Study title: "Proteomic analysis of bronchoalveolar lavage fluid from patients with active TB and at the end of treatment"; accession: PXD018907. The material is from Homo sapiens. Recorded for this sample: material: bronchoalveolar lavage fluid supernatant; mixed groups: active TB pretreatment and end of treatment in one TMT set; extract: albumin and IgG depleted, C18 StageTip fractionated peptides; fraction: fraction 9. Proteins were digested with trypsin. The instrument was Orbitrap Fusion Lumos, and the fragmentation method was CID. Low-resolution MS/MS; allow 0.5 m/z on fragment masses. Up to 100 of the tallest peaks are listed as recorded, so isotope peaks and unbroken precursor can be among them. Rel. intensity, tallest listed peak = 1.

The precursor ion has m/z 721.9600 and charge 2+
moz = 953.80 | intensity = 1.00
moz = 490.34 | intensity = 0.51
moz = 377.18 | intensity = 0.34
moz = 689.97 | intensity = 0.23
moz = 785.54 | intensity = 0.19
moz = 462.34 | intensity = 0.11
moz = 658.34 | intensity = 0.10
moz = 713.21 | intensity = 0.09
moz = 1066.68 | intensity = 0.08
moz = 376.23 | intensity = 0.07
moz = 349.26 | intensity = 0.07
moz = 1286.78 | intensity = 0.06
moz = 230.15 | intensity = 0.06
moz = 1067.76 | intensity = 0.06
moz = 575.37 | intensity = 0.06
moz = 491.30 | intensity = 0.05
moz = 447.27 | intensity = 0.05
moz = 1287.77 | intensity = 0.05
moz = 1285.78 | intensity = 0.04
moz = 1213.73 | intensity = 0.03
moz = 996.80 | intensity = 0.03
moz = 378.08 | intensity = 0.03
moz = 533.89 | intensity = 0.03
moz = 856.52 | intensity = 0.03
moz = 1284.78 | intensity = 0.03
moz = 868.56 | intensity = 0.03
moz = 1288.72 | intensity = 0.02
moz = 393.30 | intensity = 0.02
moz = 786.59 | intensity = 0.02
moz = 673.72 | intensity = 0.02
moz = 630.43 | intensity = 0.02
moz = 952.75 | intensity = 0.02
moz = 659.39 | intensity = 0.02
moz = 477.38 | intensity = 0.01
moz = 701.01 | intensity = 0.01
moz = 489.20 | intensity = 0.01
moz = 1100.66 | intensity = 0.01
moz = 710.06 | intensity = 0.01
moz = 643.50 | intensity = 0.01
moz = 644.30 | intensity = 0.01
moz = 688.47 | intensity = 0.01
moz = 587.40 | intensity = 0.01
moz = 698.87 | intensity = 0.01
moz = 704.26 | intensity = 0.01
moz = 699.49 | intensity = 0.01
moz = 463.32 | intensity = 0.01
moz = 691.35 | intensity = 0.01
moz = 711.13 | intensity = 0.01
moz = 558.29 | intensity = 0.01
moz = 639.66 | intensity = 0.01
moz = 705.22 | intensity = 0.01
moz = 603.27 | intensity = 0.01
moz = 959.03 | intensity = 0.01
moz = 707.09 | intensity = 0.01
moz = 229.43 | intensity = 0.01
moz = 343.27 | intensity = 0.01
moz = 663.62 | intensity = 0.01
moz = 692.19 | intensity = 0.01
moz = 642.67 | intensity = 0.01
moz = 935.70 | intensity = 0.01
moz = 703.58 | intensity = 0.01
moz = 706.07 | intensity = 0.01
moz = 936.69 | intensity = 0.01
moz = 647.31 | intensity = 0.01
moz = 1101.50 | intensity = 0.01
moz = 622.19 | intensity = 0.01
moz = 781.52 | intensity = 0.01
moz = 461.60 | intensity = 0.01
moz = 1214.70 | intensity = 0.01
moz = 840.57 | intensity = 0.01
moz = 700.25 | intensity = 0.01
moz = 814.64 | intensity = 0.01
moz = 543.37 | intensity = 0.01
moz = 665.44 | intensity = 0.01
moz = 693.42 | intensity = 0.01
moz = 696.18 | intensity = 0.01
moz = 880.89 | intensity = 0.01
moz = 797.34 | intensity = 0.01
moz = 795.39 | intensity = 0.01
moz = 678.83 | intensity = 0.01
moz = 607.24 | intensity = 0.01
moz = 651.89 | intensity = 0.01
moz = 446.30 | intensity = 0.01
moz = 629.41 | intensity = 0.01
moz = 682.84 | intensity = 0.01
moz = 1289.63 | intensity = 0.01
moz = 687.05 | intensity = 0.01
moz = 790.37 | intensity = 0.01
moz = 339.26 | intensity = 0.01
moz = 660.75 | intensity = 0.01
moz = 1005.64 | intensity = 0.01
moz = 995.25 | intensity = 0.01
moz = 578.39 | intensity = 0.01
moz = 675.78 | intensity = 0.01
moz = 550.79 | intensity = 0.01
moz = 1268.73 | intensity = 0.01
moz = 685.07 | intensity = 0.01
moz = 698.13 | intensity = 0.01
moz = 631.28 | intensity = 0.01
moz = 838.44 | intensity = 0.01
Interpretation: (tmt)-FIPAPIQAK(tmt) (almost certain)
Modifications: a TMT 6/10/11-plex tag on the N-terminus and a TMT 6/10/11-plex tag on K9
Formula: C64[13C]8H117N13[15N]2O15
Precursor mass error: -0.6 ppm
Explained intensity: 72%
Bonds covered: 7 of 8
From protein: Angiotensinogen (AGT, P01019)
Location: 58-66
Taxon: Homo sapiens
Peptide ends: one end was not made by the enzyme
Order not shown by the fragments: P5-I6
Interpreted peaks: 349.26 a1, 376.23 y1, 377.18 b1, 378.08 b1 isotope, 393.30 y5++, 447.27 y2, 462.34 a2, 490.34 b2, 491.30 b2 isotope, 533.89 y8++, 575.37 y3, 630.43 a4, 658.34 b4, 659.39 b4 isotope, 713.21 p-H2O++, 785.54 y5, 786.59 y5 isotope, 856.52 y6, 868.56 b6, 953.80 y7, 996.80 b7, 1066.68 y8